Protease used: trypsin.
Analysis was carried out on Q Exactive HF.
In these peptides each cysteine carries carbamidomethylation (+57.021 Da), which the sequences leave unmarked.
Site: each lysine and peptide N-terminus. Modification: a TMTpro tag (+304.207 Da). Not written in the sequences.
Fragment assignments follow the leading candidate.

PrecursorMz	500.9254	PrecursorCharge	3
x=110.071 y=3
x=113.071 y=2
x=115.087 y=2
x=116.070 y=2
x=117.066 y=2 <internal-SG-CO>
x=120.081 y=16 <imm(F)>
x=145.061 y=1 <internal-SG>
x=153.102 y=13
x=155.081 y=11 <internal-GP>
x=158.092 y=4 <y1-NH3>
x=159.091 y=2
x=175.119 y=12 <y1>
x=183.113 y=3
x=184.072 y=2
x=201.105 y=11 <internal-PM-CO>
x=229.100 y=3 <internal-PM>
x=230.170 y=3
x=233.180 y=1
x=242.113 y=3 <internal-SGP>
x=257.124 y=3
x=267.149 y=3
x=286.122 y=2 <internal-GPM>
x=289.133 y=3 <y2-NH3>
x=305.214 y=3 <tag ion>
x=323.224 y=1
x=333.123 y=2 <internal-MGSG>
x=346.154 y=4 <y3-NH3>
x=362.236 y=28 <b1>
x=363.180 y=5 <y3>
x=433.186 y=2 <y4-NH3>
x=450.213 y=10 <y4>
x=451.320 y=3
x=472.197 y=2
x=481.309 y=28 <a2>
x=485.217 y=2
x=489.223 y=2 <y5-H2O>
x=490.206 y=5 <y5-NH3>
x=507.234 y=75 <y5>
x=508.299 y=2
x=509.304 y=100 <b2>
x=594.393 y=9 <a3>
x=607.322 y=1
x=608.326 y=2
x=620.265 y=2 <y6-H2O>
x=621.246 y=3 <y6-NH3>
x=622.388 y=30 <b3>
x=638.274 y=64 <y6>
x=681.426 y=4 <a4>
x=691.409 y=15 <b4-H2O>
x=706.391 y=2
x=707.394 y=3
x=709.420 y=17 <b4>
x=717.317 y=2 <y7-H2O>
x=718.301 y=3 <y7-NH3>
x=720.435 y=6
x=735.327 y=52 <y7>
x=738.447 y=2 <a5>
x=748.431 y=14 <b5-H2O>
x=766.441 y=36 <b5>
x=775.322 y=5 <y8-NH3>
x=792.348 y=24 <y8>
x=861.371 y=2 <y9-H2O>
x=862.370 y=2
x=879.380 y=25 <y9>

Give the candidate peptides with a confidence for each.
{"GFLSGPMGSGMR": "99%"}

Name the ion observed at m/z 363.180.
For m/z 363.180, the assignment is y3: the last 3 residues (GMR), charge 1+.

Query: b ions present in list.
b1, b2, b3, b4 and b5.